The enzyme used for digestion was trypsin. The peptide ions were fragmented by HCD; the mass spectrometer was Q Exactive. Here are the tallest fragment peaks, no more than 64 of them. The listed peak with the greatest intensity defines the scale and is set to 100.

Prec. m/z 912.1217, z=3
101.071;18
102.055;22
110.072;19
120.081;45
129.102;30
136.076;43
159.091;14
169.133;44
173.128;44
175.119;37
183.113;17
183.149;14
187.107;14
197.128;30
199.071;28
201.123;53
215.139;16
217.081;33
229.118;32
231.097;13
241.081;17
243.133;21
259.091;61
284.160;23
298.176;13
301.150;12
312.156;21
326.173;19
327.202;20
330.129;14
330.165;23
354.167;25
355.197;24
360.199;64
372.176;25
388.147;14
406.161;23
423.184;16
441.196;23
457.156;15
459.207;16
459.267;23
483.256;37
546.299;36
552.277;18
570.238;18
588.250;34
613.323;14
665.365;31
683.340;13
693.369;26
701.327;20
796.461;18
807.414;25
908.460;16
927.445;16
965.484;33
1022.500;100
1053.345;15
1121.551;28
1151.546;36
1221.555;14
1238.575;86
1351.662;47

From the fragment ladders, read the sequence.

At charge 3+, a precursor m/z of 912.1217 gives a neutral mass of 2733.343 Da.

y series | from C-terminus | start H2O + H+ (19.018):
y1 175.119: +156.101 = R
y3 360.199: +185.080 = a gap that could be A + N, or G + Q
y4 459.267: +99.068 = V
y5 546.299: +87.032 = S
y6 693.369: +147.070 = F
y7 807.414: +114.045 = N
y8 908.460: +101.046 = T
y9 965.484: +57.024 = G
y10 1022.500: +57.016 = G
y11 1151.546: +129.046 = E
y12 1238.575: +87.029 = S
y13 1351.662: +113.087 = L/I
Subtract the last y ion from the whole peptide (MH+): 1382.69 = a gap, not read here

b series read N-terminus first; origin at a proton (1.007):
b2 259.091: +258.084 = tentatively E + E
b3 372.176: +113.085 = L/I
b4 459.207: +87.031 = S
b5 588.250: +129.043 = E
b6 701.327: +113.077 = L/I

From b 701.327, y 1351.662 and the neutral mass: 682.37 = a gap, not read here

Result: [gap 258.084]LSEL[gap 682.37]LSEGGTNFSV[gap 185.080]R, incomplete where a mass is shown. Mass does not tell L from I, so L stands for either.

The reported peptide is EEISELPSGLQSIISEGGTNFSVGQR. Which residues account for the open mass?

258.084 Da is EE, whose residues add up to 258.085.
682.37 Da is PSGLQSI, whose residues add up to 682.365.
185.080 Da is GQ, whose residues add up to 185.080.
The peptide's calculated mass is 2733.346 Da.

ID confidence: secure
Annotation: immonium Q 101.071 | a1 102.055 | immonium F 120.081 | internal IS-CO 173.128 | y1 175.119 | internal IS-H2O 183.113 | internal SV 187.107 | internal SE-H2O 199.071 | internal IS 201.123 | internal EI-CO 215.139 | internal SE 217.081 | a2 231.097 | b2-H2O 241.081 | internal EI 243.133 | b2 259.091 | internal LPS 298.176 | internal EIS-H2O 312.156 | internal EIS 330.165 | b3-H2O 354.167 | internal LPSG 355.197 | y3 360.199 | b3 372.176 | b4-H2O 441.196 | b4 459.207 | y4 459.267 | internal PSGLQ 483.256 | y5 546.299 | b5-H2O 570.238 | b5 588.250 | y6 693.369 | b6 701.327 | y7 807.414 | y8 908.460 | y9 965.484 | y10 1022.500 | y11 1151.546 | y12-NH3 1221.555 | y12 1238.575 | y13 1351.662